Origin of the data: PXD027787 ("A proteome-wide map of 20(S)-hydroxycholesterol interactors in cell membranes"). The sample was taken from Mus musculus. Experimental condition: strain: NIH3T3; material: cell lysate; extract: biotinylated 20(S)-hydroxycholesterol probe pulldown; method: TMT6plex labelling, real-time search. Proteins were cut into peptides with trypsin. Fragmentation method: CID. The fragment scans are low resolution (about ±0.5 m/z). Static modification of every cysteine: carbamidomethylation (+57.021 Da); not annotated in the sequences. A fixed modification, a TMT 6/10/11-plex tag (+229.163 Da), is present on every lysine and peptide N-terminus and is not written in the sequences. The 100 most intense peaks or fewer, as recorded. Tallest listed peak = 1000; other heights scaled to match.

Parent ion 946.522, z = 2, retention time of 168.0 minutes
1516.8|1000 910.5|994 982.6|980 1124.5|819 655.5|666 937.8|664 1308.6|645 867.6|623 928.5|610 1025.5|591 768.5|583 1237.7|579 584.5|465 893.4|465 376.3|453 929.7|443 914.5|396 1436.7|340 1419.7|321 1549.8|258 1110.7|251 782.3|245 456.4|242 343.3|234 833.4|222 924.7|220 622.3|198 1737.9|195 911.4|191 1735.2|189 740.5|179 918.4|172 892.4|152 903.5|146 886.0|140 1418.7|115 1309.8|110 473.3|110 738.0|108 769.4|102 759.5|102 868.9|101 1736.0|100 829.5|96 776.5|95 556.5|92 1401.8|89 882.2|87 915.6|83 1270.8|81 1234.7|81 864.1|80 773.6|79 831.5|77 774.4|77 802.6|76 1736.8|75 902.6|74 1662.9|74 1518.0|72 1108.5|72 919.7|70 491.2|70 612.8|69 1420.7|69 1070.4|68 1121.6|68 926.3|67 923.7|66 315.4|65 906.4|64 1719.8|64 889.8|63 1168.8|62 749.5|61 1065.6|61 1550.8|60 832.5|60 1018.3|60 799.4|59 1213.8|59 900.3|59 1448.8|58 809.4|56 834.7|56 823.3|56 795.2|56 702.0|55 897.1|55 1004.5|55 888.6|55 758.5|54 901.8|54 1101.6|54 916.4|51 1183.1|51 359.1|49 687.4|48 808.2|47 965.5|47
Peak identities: 376.3 y1 +K, 491.2 y2 +D, 622.3 y3 +M, 782.3 y4 +C, 910.5 y5 +Q, 1025.5 y6 +D, 1124.5 y7 +V, 1237.7 y8 +I, 1308.6 y9 +A, 1436.7 y10 +Q, 1549.8 y11 +L, 343.3 b1 +L, 456.4 b2 +L, 584.5 b3 +Q, 655.5 b4 +A, 768.5 b5 +I, 867.6 b6 +V, 982.6 b7 +D, 1110.7 b8 +Q, 1270.8 b9 +C, 1401.8 b10 +M, 1516.8 b11 +D, 473.3 y2-H2O, 892.4 y5-H2O, 893.4 y5-NH3, 1418.7 y10-H2O, 1419.7 y10-NH3, 315.4 a1, 556.5 a3, 740.5 a5, 937.8 precursor-H2O++, 769.4 b5 M+1, 911.4 y5 M+1, 1309.8 y9 M+1, 1420.7 y10-NH3 M+1, 1518.0 b11 M+1, 1550.8 y11 M+1
Candidate peptides:
1. LLQAIVDQCMDK | 99%
Mods: only the fixed ones
Molecular formula: C76[13C]8H144N18[15N]2O24S2
Theoretical neutral mass: 1891.0313 Da
Matched intensity: 68%
Backbone bonds with an ion: 11 of 11
Protein: Serine palmitoyltransferase 1 (Sptlc1, O35704)
Residues: 411-422
Protein's organism: Mus musculus
Observed mass: 1891.029 Da
Order not fixed by the main ion series: none